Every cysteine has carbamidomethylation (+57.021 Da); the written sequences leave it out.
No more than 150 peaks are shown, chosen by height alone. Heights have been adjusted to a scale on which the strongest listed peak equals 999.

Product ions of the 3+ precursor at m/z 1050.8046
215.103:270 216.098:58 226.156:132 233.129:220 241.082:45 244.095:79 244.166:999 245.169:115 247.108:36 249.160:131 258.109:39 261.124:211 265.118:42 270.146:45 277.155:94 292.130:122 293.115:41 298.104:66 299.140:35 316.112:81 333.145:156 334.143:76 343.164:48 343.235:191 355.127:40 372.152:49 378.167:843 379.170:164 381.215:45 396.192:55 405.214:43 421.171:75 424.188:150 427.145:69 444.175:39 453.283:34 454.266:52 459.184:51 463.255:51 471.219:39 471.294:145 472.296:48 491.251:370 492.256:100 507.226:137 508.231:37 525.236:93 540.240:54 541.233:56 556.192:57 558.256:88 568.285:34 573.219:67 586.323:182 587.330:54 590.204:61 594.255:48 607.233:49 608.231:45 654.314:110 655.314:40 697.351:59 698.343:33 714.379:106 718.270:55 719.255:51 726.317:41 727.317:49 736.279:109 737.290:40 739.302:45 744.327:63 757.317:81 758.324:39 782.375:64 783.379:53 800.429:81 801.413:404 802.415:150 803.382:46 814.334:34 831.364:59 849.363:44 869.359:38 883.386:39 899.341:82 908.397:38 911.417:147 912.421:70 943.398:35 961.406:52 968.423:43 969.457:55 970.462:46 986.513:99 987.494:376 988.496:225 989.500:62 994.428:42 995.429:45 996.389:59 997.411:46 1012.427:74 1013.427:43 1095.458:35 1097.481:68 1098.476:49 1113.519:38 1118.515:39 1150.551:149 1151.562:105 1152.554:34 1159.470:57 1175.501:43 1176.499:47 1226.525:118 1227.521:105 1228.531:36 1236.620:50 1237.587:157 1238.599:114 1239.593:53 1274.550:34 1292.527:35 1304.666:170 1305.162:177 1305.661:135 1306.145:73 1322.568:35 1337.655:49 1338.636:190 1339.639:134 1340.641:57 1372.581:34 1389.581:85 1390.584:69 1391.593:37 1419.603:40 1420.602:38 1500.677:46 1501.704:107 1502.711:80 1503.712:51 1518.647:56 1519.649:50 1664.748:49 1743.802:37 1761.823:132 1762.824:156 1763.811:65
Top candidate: DVYIYQEGEEYPYYTSYWSQN[+0.9840]QVPK
Est. probability: 0.98
Chemical formula: C147H196N30O48; Share of listed intensity explained: 69%; Bonds covered: 20 of 24; Protein match: Arylphorin-like (LOC113516215, A0ABM3N0F0); Protein's organism: Galleria mellonella; Observed mass: 3149.392 Da; Residues whose order the peaks leave open: D1-V2, G8-E9, P12-Y13, P24-K25
Peaks accounted for: b2 at 215.103, int(SQ) at 216.098, y2-H2O at 226.156, int(YP-CO) at 233.129, int(QN[+0.9840]) at 244.095, y2 at 244.166, y2+i at 245.169, int(YT-H2O) at 247.108, int(YI-CO) at 249.160, int(QE) at 258.109, int(YP) at 261.124, int(YT) at 265.118, int(YI) at 277.155, int(YQ) at 292.130, int(EY) at 293.115, int(EGE-H2O) at 298.104, int(EGE) at 316.112, int(N[+0.9840]QV) at 343.164, y3 at 343.235, int(QN[+0.9840]Q) at 372.152, b3 at 378.167, b3+i at 379.170, int(IYQ) at 405.214, int(YQE) at 421.171, int(YPY) at 424.188, int(QEGE) at 444.175, y4-H2O at 453.283, y4-NH3 at 454.266, int(SQN[+0.9840]Q) at 459.184, a4 at 463.255, int(QN[+0.9840]QV) at 471.219, y4 at 471.294, y4+i at 472.296, b4 at 491.251, b4+i at 492.256, int(PYYT) at 525.236, y5 at 586.323, y5+i at 587.330, b5 at 654.314, b5+i at 655.314, y6-NH3 at 697.351, y6 at 714.379, b6 at 782.375, b6+i at 783.379, y7 at 801.413, y7+i at 802.415, b7 at 911.417, b7+i at 912.421, y8 at 987.494, y8+i at 988.496, y8+2i at 989.500, b9 at 1097.481, b9+i at 1098.476, y9 at 1150.551, y9+i at 1151.562, y19-NH3²⁺ at 1176.499, b10 at 1226.525, b10+i at 1227.521, b10+2i at 1228.531, y10 at 1237.587, y10+i at 1238.599, y10+2i at 1239.593, y11 at 1338.636, y11+i at 1339.639, y11+2i at 1340.641, b11 at 1389.581, b11+i at 1390.584, b11+2i at 1391.593, y12 at 1501.704, y12+i at 1502.711, y12+2i at 1503.712, y14-H2O at 1743.802, y14 at 1761.823, y14+i at 1762.824

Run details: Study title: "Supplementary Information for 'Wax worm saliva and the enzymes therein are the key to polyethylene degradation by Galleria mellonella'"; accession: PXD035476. In terms of species, the sample is from Galleria mellonella. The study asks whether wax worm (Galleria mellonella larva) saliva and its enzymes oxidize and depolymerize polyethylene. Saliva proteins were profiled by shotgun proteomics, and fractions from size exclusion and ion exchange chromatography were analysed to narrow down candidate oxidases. Conditions of this sample: material: saliva; time: larva; medium: beeswax. Protein digestion was performed with trypsin. Instrument: Q Exactive HF.